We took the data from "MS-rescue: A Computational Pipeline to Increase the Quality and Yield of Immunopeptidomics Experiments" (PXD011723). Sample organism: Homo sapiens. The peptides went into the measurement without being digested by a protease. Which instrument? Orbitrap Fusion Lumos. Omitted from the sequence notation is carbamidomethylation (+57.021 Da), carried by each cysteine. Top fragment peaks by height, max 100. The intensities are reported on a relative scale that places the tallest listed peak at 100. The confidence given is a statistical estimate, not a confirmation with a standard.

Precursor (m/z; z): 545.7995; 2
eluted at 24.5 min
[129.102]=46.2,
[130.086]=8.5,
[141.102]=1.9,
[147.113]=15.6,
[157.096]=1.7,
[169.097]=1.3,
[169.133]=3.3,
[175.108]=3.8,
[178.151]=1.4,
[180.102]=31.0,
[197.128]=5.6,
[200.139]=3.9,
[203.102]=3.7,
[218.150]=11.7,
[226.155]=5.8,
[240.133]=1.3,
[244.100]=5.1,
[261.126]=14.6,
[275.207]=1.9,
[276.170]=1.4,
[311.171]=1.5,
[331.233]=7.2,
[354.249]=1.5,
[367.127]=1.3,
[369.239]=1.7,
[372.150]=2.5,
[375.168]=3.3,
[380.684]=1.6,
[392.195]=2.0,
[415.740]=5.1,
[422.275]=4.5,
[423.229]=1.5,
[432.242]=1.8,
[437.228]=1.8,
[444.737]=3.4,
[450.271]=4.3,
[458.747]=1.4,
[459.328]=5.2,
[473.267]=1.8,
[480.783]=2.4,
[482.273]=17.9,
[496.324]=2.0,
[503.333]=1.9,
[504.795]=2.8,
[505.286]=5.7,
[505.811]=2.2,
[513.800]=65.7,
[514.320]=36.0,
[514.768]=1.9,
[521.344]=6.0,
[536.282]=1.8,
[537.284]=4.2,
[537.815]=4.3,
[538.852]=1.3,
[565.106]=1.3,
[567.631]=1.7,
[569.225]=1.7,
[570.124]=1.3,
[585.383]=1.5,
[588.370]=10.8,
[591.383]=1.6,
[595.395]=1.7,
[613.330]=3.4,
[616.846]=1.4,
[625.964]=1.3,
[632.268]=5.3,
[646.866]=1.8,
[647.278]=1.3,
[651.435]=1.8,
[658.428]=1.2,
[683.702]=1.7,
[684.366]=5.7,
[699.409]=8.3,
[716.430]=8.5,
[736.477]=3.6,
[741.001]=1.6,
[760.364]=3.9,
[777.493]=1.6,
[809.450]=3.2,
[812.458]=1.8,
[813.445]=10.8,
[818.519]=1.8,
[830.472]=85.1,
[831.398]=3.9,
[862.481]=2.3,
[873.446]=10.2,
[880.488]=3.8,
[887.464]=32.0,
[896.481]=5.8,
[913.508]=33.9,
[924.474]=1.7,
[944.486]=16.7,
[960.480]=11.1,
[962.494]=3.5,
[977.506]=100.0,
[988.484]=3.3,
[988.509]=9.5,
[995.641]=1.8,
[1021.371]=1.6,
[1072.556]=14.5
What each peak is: 147.113 is y1, 218.150 is y2, 331.233 is y3, 459.328 is y4, 588.370 is y5, 716.430 is y6, 830.472 is y7, 415.740 is y7^2, 977.506 is y8, 261.126 is b2, 375.168 is b3, 632.268 is b5, 760.364 is b6, 380.684 is b6^2, 873.446 is b7, 437.228 is b7^2, 944.486 is b8, 129.102 is y1-H2O, 130.086 is y1-NH3, 200.139 is y2-H2O, 699.409 is y6-NH3, 812.458 is y7-H2O, 813.445 is y7-NH3, 913.508 is y8-CH4SO, 960.480 is y8-NH3, 197.128 is b2-CH4SO, 311.171 is b3-CH4SO, 809.450 is b7-CH4SO, 880.488 is b8-CH4SO, 513.800 is prec-CH4SO^2, 537.284 is prec-NH3^2, 372.150 is NQE internal
Rank 1: IM(ox)NQEKLAK
Assignment confidence: 99%
Formula: C46H83N13O15S
Theoretical neutral mass: 1089.5852 Da
Mass error: -0.7 ppm
Backbone bonds with an ion: 8 of 8
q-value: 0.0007
Organism: Homo sapiens
Neutral mass: 1089.584 Da
Order not shown by the fragments: none